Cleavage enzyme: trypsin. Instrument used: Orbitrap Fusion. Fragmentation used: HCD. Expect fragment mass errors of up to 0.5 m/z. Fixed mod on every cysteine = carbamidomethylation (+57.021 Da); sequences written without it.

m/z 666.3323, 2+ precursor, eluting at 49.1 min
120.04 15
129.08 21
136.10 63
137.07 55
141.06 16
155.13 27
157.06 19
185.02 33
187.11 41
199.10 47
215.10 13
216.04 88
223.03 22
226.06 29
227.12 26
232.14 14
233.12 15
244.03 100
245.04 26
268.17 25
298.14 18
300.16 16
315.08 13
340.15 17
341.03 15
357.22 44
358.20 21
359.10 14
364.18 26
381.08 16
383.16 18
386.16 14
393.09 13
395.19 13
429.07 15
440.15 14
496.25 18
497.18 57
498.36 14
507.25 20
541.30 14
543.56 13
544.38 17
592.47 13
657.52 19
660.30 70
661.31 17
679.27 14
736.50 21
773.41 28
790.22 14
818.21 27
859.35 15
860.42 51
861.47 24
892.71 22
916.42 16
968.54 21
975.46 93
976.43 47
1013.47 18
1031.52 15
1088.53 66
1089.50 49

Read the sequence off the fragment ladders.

With a charge of 2+, the precursor at m/z 666.3323 amounts to 1330.650 Da as a neutral molecule.

y ladder (C-terminus first), start = water + proton (19.018):
y 155.13: +136.11 = a gap, left open
y 268.17: +113.04 = L/I
y 383.16: +114.99 = D
y 440.15: +56.99 = G
y 497.18: +57.03 = G
y 660.30: +163.12 = Y
y 773.41: +113.11 = L/I
y 860.42: +87.01 = S
y 975.46: +115.04 = D
y 1088.53: +113.07 = L/I
Difference between MH+ and the last y ion: 243.13 = possibly D + K/Q, or E + N, or G + W, or R + S (order not shown)

We read the b series from the N-terminus, starting from a proton (1.007):
b2 244.03: +243.02 = possibly D + K/Q, or E + N, or G + W, or R + S (order not shown)
b3 357.22: +113.19 = L/I

Reading, N- to C-terminus: [243.02 Da]LDSLYGGDL[136.11 Da] (unresolved stretches are given as masses). Read L as L or I.

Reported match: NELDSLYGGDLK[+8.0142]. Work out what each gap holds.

243.02: NE, 243.086 by calculation
136.11: K[+8.0142], 136.109 by calculation
Whole peptide: calculated 1330.650 Da, measured 1330.650.

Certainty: almost certain, 99%
Ions assigned:
- 244.03: b2
- 975.46: y9
- 216.04: a2
- 660.30: y6
- 1088.53: y10
- 136.10: immonium Y
- 497.18: y5
- 860.42: y8
- 1089.50: y10 isotope
- 976.43: y9 isotope
- 357.22: b3
- 226.06: b2-H2O
- 773.41: y7
- 155.13: y1
- 268.17: y2
- 861.47: y8 isotope
- 657.52: p-H2O 2+
- 383.16: y3
- 661.31: y6 isotope
- 340.15: b3-NH3
- 440.15: y4
- 498.36: y5 isotope